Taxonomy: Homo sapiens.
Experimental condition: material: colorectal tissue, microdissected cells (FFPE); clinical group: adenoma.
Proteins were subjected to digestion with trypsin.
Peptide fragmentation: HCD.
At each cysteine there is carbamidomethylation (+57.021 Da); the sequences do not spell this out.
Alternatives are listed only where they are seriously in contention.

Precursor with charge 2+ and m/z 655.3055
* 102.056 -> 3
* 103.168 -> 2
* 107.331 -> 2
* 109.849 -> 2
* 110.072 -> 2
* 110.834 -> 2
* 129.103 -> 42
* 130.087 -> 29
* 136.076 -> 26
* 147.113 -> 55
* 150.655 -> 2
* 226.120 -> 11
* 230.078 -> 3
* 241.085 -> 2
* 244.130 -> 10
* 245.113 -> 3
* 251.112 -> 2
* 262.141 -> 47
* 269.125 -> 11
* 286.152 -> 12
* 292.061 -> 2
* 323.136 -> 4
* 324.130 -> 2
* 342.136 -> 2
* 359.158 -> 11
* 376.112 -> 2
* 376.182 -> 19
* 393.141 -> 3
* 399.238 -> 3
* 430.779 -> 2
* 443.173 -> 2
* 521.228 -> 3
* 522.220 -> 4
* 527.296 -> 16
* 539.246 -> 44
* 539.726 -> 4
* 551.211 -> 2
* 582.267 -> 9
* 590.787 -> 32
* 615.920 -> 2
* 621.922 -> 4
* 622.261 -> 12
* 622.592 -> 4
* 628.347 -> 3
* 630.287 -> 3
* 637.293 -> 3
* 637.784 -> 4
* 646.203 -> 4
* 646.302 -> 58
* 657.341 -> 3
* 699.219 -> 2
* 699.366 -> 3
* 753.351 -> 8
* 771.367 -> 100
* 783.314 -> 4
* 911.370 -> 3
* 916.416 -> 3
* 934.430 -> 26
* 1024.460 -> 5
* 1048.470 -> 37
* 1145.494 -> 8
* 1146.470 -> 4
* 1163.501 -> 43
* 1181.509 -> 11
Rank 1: ERIQEDYNDK (0.99)
Modifications: none
Molecular formula: C54H84N16O22
Monoisotopic mass: 1308.5946 Da
Error: +1.4 ppm
Share of listed intensity explained: 86%
Source protein: Gamma-tubulin complex component 2 (TUBGCP2, Q9BSJ2)
Residues: 417-426
Species: Homo sapiens
Observed mass: 1308.596 Da
Stretches of unproven order: E5-D6
Assignments: 102.056 a(1), 129.103 y(1)-H2O, 130.087 y(1)-NH3, 136.076 Y immonium, 147.113 y(1), 230.078 internal ND, 244.130 y(2)-H2O, 245.113 y(2)-NH3, 262.141 y(2), 269.125 b(2)-NH3, 286.152 b(2), 359.158 y(3)-NH3, 376.182 y(3), 393.141 internal DYN, 399.238 b(3), 522.220 y(4)-NH3, 527.296 b(4), 539.246 y(4), 582.267 y(9)-NH3 2+, 590.787 y(9) 2+, 646.302 p-H2O 2+, 753.351 b(6)-H2O, 771.367 b(6), 783.314 y(6), 911.370 y(7), 916.416 b(7)-H2O, 934.430 b(7), 1024.460 y(8), 1048.470 b(8), 1145.494 b(9)-H2O, 1146.470 b(9)-NH3, 1163.501 b(9)